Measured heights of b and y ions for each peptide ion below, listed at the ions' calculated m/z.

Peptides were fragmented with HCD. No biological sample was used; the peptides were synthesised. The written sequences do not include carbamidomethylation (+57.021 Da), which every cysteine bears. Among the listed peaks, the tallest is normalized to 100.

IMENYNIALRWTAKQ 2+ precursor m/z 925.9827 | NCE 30
pic 147.08 / 62 = y1
pic 245.13 / 73 = b2
pic 275.17 / 58 = y2
pic 346.21 / 27 = y3
pic 374.17 / 27 = b3
pic 447.26 / 12 = y4
pic 488.22 / 27 = b4
pic 633.34 / 19 = y5
pic 651.28 / 15 = b5
pic 682.38 / 12 = y11 2+
pic 739.40 / 31 = y12 2+
pic 765.32 / 15 = b6
pic 789.44 / 46 = y6
pic 803.92 / 62 = y13 2+
pic 869.44 / 42 = y14 2+
pic 878.41 / 12 = b7
pic 902.52 / 38 = y7
pic 973.56 / 100 = y8
pic 1086.64 / 54 = y9
pic 1200.68 / 81 = y10
pic 1218.63 / 27 = b10
pic 1363.75 / 31 = y11
pic 1477.79 / 38 = y12
pic 1505.76 / 27 = b12
pic 1576.79 / 31 = b13
pic 1606.83 / 35 = y13

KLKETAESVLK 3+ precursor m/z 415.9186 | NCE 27
pic 147.11 / 68 = y1
pic 242.19 / 25 = b2
pic 260.20 / 46 = y2
pic 300.69 / 7 = b5 2+
pic 323.69 / 4 = y6 2+
pic 336.21 / 11 = b6 2+
pic 359.27 / 14 = y3
pic 370.28 / 4 = b3
pic 374.22 / 4 = y7 2+
pic 400.73 / 11 = b7 2+
pic 444.25 / 14 = b8 2+
pic 446.30 / 79 = y4
pic 493.78 / 14 = b9 2+
pic 499.32 / 7 = b4
pic 502.78 / 36 = y9 2+
pic 550.32 / 21 = b10 2+
pic 559.33 / 68 = y10 2+
pic 575.34 / 100 = y5
pic 600.37 / 7 = b5
pic 646.38 / 46 = y6
pic 671.41 / 7 = b6
pic 747.42 / 21 = y7
pic 800.45 / 7 = b7
pic 876.47 / 29 = y8
pic 887.48 / 14 = b8
pic 986.55 / 18 = b9

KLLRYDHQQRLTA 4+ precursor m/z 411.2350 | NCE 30
pic 191.10 / 7 = y2
pic 309.51 / 8 = b7 3+
pic 352.20 / 1 = b8 3+
pic 358.71 / 7 = y6 2+
pic 395.23 / 2 = b6 2+
pic 427.24 / 7 = y7 2+
pic 429.89 / 1 = y10 3+
pic 446.92 / 5 = b10 3+
pic 460.29 / 10 = y4
pic 463.76 / 16 = b7 2+
pic 467.58 / 22 = y11 3+
pic 484.61 / 2 = b11 3+
pic 505.28 / 100 = y12 3+
pic 518.30 / 4 = b12 3+
pic 566.28 / 1 = y9 2+
pic 588.35 / 19 = y5
pic 700.87 / 2 = y11 2+
pic 716.40 / 13 = y6
pic 789.46 / 1 = b6

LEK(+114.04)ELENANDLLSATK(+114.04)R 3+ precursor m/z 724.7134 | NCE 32
pic 175.12 / 6 = y1
pic 243.13 / 10 = b2
pic 338.69 / 1 = y5 2+
pic 395.23 / 2 = y6 2+
pic 417.26 / 4 = y2
pic 485.27 / 11 = b3
pic 485.75 / 2 = b7 2+
pic 518.30 / 13 = y3
pic 521.26 / 3 = b8 2+
pic 578.29 / 2 = b9 2+
pic 589.34 / 22 = y4
pic 614.31 / 9 = b4
pic 635.80 / 8 = b10 2+
pic 676.37 / 100 = y5
pic 692.34 / 1 = b11 2+
pic 727.40 / 6 = b5
pic 789.46 / 56 = y6
pic 856.44 / 8 = b6
pic 902.54 / 13 = y7
pic 965.50 / 1 = y15 2+
pic 970.48 / 4 = b7
pic 1017.57 / 9 = y8
pic 1041.52 / 4 = b8
pic 1131.61 / 5 = y9
pic 1202.65 / 2 = y10
pic 1270.59 / 7 = b10
pic 1316.69 / 1 = y11
pic 1383.68 / 2 = b11

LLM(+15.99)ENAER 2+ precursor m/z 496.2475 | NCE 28
pic 175.12 / 5 = y1
pic 227.18 / 21 = b2
pic 304.16 / 3 = y2
pic 374.21 / 5 = b3
pic 375.20 / 6 = y3
pic 383.16 / 21 = y6 2+
pic 439.71 / 29 = y7 2+
pic 489.24 / 15 = y4
pic 503.25 / 1 = b4
pic 618.28 / 43 = y5
pic 765.32 / 100 = y6
pic 878.40 / 15 = y7

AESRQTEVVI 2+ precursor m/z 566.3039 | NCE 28
pic 132.10 / 13 = y1
pic 201.09 / 4 = b2
pic 231.17 / 25 = y2
pic 401.69 / 15 = b7 2+
pic 444.22 / 1 = b4
pic 451.22 / 16 = b8 2+
pic 500.76 / 3 = b9 2+
pic 572.28 / 1 = b5
pic 673.33 / 3 = b6
pic 802.37 / 48 = b7
pic 901.44 / 100 = b8
pic 931.52 / 2 = y8
pic 1000.51 / 27 = b9

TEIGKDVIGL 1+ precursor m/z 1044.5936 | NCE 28
pic 231.10 / 19 = b2
pic 344.18 / 10 = b3
pic 401.20 / 8 = b4
pic 529.30 / 14 = b5
pic 644.33 / 53 = b6
pic 701.42 / 22 = y7
pic 743.39 / 98 = b7
pic 814.50 / 19 = y8
pic 856.48 / 100 = b8
pic 913.50 / 19 = b9

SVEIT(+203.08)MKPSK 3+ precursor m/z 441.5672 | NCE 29
pic 147.11 / 9 = y1
pic 187.11 / 100 = b2
pic 234.14 / 3 = y2
pic 316.15 / 43 = b3
pic 331.20 / 47 = y3
pic 429.23 / 3 = b4
pic 459.29 / 18 = y4
pic 568.80 / 2 = y8 2+
pic 590.33 / 17 = y5

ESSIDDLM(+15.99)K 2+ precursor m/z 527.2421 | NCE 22
pic 147.11 / 11 = y1
pic 217.08 / 7 = b2
pic 294.15 / 7 = y2
pic 304.11 / 3 = b3
pic 375.69 / 7 = y6 2+
pic 407.23 / 6 = y3
pic 419.20 / 12 = y7 2+
pic 462.72 / 4 = y8 2+
pic 522.26 / 19 = y4
pic 637.29 / 100 = y5
pic 647.25 / 1 = b6
pic 750.37 / 12 = y6
pic 837.40 / 21 = y7
pic 924.43 / 3 = y8

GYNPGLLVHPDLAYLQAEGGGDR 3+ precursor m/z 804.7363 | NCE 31
pic 175.12 / 30 = y1
pic 221.09 / 51 = b2
pic 335.14 / 19 = b3
pic 404.19 / 9 = y4
pic 461.21 / 55 = y5
pic 590.25 / 45 = y6
pic 602.29 / 4 = b6
pic 661.29 / 85 = y7
pic 715.38 / 7 = b7
pic 731.35 / 8 = y14 2+
pic 789.35 / 65 = y8
pic 799.88 / 20 = y15 2+
pic 849.42 / 3 = y16 2+
pic 902.43 / 35 = y9
pic 905.96 / 10 = y17 2+
pic 951.50 / 6 = b9
pic 962.50 / 7 = y18 2+
pic 991.01 / 12 = y19 2+
pic 1039.54 / 100 = y20 2+
pic 1065.50 / 23 = y10
pic 1096.56 / 8 = y21 2+
pic 1136.53 / 12 = y11
pic 1249.62 / 15 = y12
pic 1347.71 / 23 = b13
pic 1364.64 / 8 = y13
pic 1461.70 / 78 = y14
pic 1598.76 / 20 = y15
pic 1697.82 / 3 = y16

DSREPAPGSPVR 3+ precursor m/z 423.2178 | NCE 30
pic 175.12 / 11 = y1
pic 186.12 / 4 = y3 2+
pic 203.07 / 2 = b2
pic 229.64 / 1 = y4 2+
pic 244.61 / 5 = b4 2+
pic 274.19 / 2 = y2
pic 293.14 / 26 = b5 2+
pic 306.68 / 63 = y6 2+
pic 328.65 / 8 = b6 2+
pic 359.17 / 6 = b3
pic 371.24 / 21 = y3
pic 377.18 / 2 = b7 2+
pic 458.27 / 19 = y4
pic 488.21 / 44 = b4
pic 515.29 / 68 = y5
pic 533.29 / 1 = y10 2+
pic 585.26 / 10 = b5
pic 612.35 / 100 = y6
pic 656.30 / 61 = b6
pic 683.38 / 1 = y7
pic 810.37 / 2 = b8